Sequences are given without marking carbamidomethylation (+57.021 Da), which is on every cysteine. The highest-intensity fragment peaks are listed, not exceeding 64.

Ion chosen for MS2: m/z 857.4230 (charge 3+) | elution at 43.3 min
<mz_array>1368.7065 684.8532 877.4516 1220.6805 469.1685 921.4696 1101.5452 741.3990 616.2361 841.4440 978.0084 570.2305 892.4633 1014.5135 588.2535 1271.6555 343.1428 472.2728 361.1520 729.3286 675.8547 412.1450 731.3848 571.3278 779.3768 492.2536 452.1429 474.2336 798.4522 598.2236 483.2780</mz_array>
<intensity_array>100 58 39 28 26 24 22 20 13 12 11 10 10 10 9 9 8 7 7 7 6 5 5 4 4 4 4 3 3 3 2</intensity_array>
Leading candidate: [-17.0265]-QNADGFICSILPGISHPQVQYSR
Posterior probability: 99%
Chemical formula: C113H172N32O35S
Calculated monoisotopic mass: 2569.2384 Da
Error: +3.4 ppm
Protein match: Endoglucanase 8 (CEL1, Q9CAC1)
Order taken from the database: Q1-D4, S9-I10, G13-I14, P17-R23
Marked peaks: 1368.7065 -> y12, 684.8532 -> y12^2, 877.4516 -> y7, 469.1685 -> b5, 921.4696 -> y16^2, 1101.5452 -> y9, 741.3990 -> y13^2, 616.2361 -> b6, 841.4440 -> y15^2, 978.0084 -> y17^2, 1014.5135 -> y8, 1271.6555 -> y11, 343.1428 -> int ICS-H2O, 361.1520 -> int ICS, 729.3286 -> b7, 675.8547 -> y12-H2O^2, 412.1450 -> b4, 492.2536 -> int PGISH, 452.1429 -> b5-NH3, 598.2236 -> b6-H2O

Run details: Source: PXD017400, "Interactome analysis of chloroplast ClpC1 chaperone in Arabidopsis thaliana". Species: Arabidopsis thaliana. The sample: material: rosette leaf, StrepTactin affinity eluate. Proteins were subjected to digestion with trypsin. Instrument of acquisition: Q Exactive.